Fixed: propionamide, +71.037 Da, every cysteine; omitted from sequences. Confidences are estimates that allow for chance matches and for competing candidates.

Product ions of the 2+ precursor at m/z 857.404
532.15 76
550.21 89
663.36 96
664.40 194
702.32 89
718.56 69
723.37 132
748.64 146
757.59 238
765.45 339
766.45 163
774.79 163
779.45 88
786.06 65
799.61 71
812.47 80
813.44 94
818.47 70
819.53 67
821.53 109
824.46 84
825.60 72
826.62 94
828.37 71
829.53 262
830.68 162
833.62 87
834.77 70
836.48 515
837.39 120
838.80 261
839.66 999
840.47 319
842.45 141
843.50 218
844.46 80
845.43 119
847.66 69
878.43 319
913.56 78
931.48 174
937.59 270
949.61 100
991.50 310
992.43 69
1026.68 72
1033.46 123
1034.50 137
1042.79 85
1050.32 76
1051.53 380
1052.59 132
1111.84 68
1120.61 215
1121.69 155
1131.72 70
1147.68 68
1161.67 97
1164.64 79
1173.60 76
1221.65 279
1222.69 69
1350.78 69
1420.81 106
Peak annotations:
m/z 664.40: y5
m/z 765.45: y6 +T
m/z 836.48: y7 +A
m/z 937.59: y8 +T
m/z 1051.53: y9 +N
m/z 1221.65: y11 +GL
m/z 1350.78: y12 +E
m/z 757.59: y13(2+) +Y
m/z 550.21: b5
m/z 663.36: b6 +L
m/z 878.43: b8 +NT
m/z 949.61: b9 +A
m/z 818.47: y7-H2O
m/z 1034.50: y9-NH3
m/z 532.15: b5-H2O
m/z 931.48: b9-H2O
m/z 1033.46: b10-NH3
m/z 766.45: y6 13C
m/z 837.39: y7 13C
m/z 1052.59: y9 13C
m/z 1222.69: y11 13C
Call: EAYEGLNTATNDFLR [99%]
PTMs: none
Share of listed intensity explained: 40%
Bonds covered: 9 of 14

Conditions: Experimental condition: run type: fraction series; organism: Methanosaeta and Candidatus Velamenicoccus archaeovorus (enrichment culture); material: cells; medium: methanogenic medium with limonene as carbon source; extract: 10 000 S pellet (10kS cells); fraction: gel slice 02. Digestion enzyme: trypsin. Mass spectrometer LTQ Orbitrap Velos, fragmentation CID. Fragment masses are of low resolution, good to about 0.5 m/z.